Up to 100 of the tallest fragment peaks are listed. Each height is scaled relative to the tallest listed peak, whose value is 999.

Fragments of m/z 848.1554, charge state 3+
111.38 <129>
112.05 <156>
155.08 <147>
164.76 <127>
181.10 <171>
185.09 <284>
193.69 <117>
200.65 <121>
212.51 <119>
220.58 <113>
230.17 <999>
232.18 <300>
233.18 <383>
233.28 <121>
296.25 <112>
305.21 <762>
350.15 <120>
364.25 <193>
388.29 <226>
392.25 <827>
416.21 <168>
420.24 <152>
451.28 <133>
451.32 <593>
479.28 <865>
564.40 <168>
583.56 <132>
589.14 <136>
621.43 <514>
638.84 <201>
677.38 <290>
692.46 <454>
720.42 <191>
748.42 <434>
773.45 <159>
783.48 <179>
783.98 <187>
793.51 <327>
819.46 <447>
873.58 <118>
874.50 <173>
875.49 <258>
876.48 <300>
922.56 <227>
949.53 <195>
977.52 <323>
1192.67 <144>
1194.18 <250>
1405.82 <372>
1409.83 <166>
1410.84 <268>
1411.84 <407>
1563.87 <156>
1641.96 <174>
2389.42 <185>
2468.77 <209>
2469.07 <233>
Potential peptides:
1. [TMTpro]-SSPTAAGTPNK[TMTpro]ETAGLK[TMTpro] (99%)
PTMs: a TMTpro tag on the N-terminus, a TMTpro tag on K11 and a TMTpro tag on K17 | Chemical formula: C92[13C]21H191N23[15N]6O35 | Error: -5.5 ppm | Share of listed intensity explained: 55% | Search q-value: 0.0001 | Organism: Homo sapiens | Precursor neutral mass: 2541.444 Da | Cleavage: one end was not made by the enzyme
Assigned peaks:
internal SP: 185.09
whole tag: 305.21
a1: 364.25
b1: 392.25
a2: 451.28
y1: 451.32
b2: 479.28
y2: 564.40
y3: 621.43
b4: 677.38
y4: 692.46
a5: 720.42
b5: 748.42
internal PNK[TMTpro]E: 773.45
y9++: 783.48
y9++ iso1: 783.98
y5: 793.51
b6: 819.46
internal PNK[TMTpro]ET: 874.50
b12++: 875.49
b7: 876.48
y6: 922.56
a8: 949.53
b8: 977.52

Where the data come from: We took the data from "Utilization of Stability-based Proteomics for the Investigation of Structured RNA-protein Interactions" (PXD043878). Organism(s): Homo sapiens. Sample conditions: strain: LNCaP; material: nuclear lysate. Digestion enzyme: trypsin. The instrument in this experiment was Orbitrap Exploris 480; ions were fragmented by HCD.